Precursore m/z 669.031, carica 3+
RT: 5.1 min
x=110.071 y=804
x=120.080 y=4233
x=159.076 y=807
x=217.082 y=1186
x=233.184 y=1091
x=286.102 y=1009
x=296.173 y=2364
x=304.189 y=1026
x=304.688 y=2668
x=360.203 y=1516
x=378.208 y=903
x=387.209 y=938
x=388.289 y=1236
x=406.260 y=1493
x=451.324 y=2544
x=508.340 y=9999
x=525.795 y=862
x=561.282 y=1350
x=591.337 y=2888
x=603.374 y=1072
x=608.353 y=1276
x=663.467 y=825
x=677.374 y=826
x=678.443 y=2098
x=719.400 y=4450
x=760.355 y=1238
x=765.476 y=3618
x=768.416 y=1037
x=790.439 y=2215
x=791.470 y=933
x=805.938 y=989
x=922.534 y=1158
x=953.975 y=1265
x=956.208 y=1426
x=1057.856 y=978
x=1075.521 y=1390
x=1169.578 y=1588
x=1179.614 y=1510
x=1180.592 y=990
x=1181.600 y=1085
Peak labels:
ion	m/z
y1 +K(tmtpro)	451.324
y2 +G	508.340
y4 +GI	678.443
y5 +S	765.476
b1 +(tmtpro)-T	406.260
b3 +AN	591.337
b4 +Q	719.400
b5 +A	790.439
b8-H2O	1075.521
int AS	159.076
int DT	217.082
immonium F	120.080
Plausible peptides: {"(tmtpro)-TANQASDTFSGIGK(tmtpro)": "high"}
Mods: a TMTpro tag on the N-terminus and a TMTpro tag on K14; Molecular formula: C74[13C]14H143N19[15N]4O29; Monoisotopic mass: 2004.0773 Da; Matched intensity: 52%; Cleavages seen: 8 of 13; Residues whose order the peaks leave open: A2-N3, S6-F9, G11-I12

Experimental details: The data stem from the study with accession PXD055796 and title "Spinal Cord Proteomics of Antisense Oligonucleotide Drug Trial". Source species: Homo sapiens. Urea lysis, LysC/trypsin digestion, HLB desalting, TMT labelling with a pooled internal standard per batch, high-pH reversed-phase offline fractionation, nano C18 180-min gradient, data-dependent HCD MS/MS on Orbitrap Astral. Sample details: run type: fraction series; material: spinal cord tissue; extract: high-pH reversed-phase peptide fraction; fraction: 86. Peptides were produced with trypsin as the protease. Spectra were acquired by HCD fragmentation; the instrument was Orbitrap Astral.